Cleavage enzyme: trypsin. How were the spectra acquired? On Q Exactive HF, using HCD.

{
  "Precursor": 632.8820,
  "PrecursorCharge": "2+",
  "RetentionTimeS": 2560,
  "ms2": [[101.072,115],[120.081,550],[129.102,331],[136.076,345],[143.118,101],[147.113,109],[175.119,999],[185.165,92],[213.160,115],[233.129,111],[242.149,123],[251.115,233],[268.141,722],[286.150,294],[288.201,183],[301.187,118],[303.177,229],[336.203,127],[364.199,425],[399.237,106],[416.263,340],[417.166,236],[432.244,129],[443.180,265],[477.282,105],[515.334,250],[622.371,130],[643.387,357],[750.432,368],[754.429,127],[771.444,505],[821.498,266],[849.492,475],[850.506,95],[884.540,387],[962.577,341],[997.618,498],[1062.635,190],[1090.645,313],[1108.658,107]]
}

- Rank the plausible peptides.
  #1 [Gln->pyro-Glu]-QRILQQVLQR | confident, 99%

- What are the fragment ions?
  101.072 [imm(Q)] | 175.119 [y1] | 185.165 [internal-VL-CO] | 213.160 [internal-VL] | 242.149 [internal-LQ] | 251.115 [b2-NH3] | 268.141 [b2] | 286.150 [y2-NH3] | 303.177 [y2] | 364.199 [b3-NH3] | 399.237 [y3-NH3] | 416.263 [y3] | 477.282 [b4-NH3] | 515.334 [y4] | 622.371 [b5] | 643.387 [y5] | 750.432 [b6] | 754.429 [y6-NH3] | 771.444 [y6] | 821.498 [a7] | 849.492 [b7] | 884.540 [y7] | 962.577 [b8] | 997.618 [y8] | 1090.645 [b9]

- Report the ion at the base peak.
  Ion y1 is the peak at m/z 175.119: the last residue (R), charge 1+.

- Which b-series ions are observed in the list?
  b2, b5, b6, b7, b8 and b9.

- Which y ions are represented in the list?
  y1, y2, y3, y4, y5, y6, y7 and y8.